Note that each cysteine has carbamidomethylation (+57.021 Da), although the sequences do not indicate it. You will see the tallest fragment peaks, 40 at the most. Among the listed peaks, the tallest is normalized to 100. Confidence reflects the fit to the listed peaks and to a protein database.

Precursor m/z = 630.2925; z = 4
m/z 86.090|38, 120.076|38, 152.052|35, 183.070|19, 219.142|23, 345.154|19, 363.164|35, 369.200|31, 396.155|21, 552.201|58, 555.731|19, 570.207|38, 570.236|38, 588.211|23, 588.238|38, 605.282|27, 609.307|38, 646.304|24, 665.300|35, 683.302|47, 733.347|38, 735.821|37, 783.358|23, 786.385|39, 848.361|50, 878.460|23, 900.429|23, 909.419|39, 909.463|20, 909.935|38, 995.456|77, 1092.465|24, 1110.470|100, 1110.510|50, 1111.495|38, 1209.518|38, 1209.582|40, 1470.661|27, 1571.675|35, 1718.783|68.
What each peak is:
- 369.200: y3 +GHR
- 646.304: y5 +SW(kyn)
- 733.347: y6 +S
- 848.361: y7 +D
- 1110.470: y9 +DF
- 555.731: y9(2+)
- 1209.518: y10 +V
- 1470.661: y12 +NF
- 735.821: y12(2+)
- 1571.675: y13 +T
- 1718.783: y14 +F
- 909.419: y15(2+) +V
- 1092.465: y9-H2O
- 570.207: b6-H2O
- 683.302: b7-H2O
- 783.358: b8-NH3
- 345.154: int(FTN-H2O)
- 363.164: int(FTN)
What it could be: {"EAGDNTIVFTNFVDFDSSW(kyn)GHR": 0.40}
Observed mass: 2517.141 Da

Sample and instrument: Sample organism: Escherichia coli. Experimental condition: extract: phosphopeptide enrichment. The digesting enzyme was trypsin. Data were collected on TripleTOF 5600.